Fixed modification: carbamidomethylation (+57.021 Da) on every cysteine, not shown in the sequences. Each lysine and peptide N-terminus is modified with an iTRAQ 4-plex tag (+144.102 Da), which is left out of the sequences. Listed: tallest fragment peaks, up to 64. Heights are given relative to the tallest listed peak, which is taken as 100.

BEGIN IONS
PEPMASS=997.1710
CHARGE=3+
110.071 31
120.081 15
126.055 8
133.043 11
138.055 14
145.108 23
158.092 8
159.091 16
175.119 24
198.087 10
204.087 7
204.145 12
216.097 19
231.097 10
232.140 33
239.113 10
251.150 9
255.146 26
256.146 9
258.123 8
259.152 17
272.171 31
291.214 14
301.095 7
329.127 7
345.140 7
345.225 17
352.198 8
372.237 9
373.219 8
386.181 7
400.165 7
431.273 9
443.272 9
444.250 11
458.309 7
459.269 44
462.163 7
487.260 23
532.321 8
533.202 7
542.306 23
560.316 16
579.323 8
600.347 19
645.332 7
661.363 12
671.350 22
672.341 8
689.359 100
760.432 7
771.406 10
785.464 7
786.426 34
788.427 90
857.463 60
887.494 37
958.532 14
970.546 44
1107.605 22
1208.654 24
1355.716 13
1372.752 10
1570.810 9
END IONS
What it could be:
#1 SINTEVVACSVDSQFTHLAWINTPR (prob. 99%)
Molecular formula: C128[13C]3H205N36[15N]O41S; Mass error: +0.9 ppm; Matched intensity: 85%; Backbone bonds with an ion: 20 of 24; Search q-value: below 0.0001; Source protein: Peroxiredoxin-4 (Prdx4, O08807); Protein positions: 143-167; Neutral mass: 2988.491 Da
Explained peaks:
- b5, 689.359
- b6, 788.427
- y7, 857.463
- b3, 459.269
- y8, 970.546
- b7, 887.494
- y6, 786.426
- b1, 232.140
- y2, 272.171
- imm H, 110.071
- y2-NH3, 255.146
- y10, 1208.654
- y1, 175.119
- b4-H2O, 542.306
- cleaved tag, 145.108
- y4, 487.260
- b5-H2O, 671.350
- y9, 1107.605
- y5, 600.347
- internal NT, 216.097
- b2, 345.225
- b4, 560.316
- imm W, 159.091
- imm F, 120.081
- b8, 958.532
- y11, 1355.716
- a5, 661.363
- a1, 204.145
- imm C(cam), 133.043
- b6-NH3, 771.406
- internal TH, 239.113
- internal TE, 231.097
- internal NT-H2O, 198.087
- y13, 1570.810
- internal HL, 251.150
- a3, 431.273
- y3, 373.219
- a4, 532.321
- internal THL, 352.198
- y1-NH3, 158.092
- internal AW, 258.123
- internal FTH, 386.181
- a6, 760.432
- internal NTE, 345.140
- internal CSVD, 462.163

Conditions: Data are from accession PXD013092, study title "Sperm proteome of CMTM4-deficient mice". Organism of origin: Mus musculus. Sample conditions: material: sperm; itraq mix: Cmtm4 knockout and wild type. The enzyme used for digestion was trypsin. The spectra were recorded on Q Exactive.